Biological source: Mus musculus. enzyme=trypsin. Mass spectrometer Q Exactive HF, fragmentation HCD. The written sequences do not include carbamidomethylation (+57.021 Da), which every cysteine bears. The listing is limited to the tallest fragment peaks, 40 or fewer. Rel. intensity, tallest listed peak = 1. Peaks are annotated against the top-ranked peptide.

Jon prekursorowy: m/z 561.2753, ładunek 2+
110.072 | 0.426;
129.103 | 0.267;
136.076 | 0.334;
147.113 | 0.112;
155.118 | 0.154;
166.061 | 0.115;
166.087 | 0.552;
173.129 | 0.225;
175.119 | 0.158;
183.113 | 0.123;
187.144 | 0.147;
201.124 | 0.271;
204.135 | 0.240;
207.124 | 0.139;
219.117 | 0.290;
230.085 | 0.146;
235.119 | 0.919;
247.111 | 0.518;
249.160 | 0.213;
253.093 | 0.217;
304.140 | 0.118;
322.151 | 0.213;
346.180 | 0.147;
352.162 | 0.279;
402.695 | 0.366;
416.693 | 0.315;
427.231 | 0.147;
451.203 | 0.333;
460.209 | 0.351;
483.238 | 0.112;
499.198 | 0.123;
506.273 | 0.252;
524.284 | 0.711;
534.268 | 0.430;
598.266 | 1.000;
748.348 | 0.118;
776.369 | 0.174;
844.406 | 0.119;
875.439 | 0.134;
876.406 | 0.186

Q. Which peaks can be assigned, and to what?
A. immonium H (110.072), internal-SL-28 (173.129), b2-64 (183.113), internal-SL (201.124), internal-PH-28 (207.124), a2 (219.117), internal-PH (235.119), b2 (247.111), internal-HD (253.093), internal-PHS-18 (304.140), internal-PHS (322.151), b3 (346.180), internal-VHD (352.162), b7^2 (416.693), y4 (427.231), b8-18^2 (451.203), b8^2 (460.209), b4 (483.238), internal-M(ox)VHD (499.198), y5-18 (506.273), y5 (524.284), b5-64 (534.268), b5 (598.266), y7 (776.369), y8 (875.439)

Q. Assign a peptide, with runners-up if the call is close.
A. VM(ox)VHDPHSLA
Confidence: 99%